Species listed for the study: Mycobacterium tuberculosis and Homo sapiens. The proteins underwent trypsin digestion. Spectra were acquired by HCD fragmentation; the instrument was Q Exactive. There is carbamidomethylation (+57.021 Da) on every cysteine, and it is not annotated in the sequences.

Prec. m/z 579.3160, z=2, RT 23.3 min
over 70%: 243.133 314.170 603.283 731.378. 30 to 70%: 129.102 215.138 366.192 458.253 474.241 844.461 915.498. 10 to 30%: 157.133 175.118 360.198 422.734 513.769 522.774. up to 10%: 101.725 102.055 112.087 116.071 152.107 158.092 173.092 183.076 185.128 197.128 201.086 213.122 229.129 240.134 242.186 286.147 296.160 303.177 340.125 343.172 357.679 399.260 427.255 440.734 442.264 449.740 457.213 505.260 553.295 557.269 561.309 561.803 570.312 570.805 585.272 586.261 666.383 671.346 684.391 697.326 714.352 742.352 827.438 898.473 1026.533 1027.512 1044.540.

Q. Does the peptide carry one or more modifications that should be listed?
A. No, nothing to report.

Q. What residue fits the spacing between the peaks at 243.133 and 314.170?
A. The gap amounts to 71.037; the matching residue is alanine (A) at residue mass 71.037.

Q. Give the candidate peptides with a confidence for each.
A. LEALKENGGAR (confidence 0.99)

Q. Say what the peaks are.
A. 102.06 = E immonium; 112.09 = R-NH3 immonium; 157.13 = AL-CO internal; 158.09 = y1-NH3; 173.09 = EA-CO internal; 175.12 = y1; 183.08 = EA-H2O internal; 185.13 = AL internal; 201.09 = EA internal; 215.14 = a2; 229.13 = y2-NH3; 242.19 = LK internal; 243.13 = b2; 286.15 = y3-NH3; 296.16 = b3-H2O; 303.18 = y3; 314.17 = b3; 343.17 = y4-NH3; 357.68 = y7-NH3 2+; 360.20 = y4; 366.19 = y7 2+; 399.26 = a4; 422.73 = y8 2+; 427.26 = b4; 442.26 = EALK internal; 449.74 = y9-NH3 2+; 457.21 = y5-NH3; 458.25 = y9 2+; 474.24 = y5; 513.77 = y10-H2O 2+; 522.77 = y10 2+; 570.31 = p-H2O 2+; 570.81 = p-NH3 2+; 585.27 = y6-H2O; 586.26 = y6-NH3; 603.28 = y6; 666.38 = b6-H2O; 684.39 = b6; 714.35 = y7-NH3; 731.38 = y7; 827.44 = y8-NH3; 844.46 = y8; 898.47 = y9-NH3; 915.50 = y9; 1026.53 = y10-H2O; 1027.51 = y10-NH3; 1044.54 = y10

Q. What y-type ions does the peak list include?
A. y1, y3, y4, y5, y6, y7, y8, y9 and y10.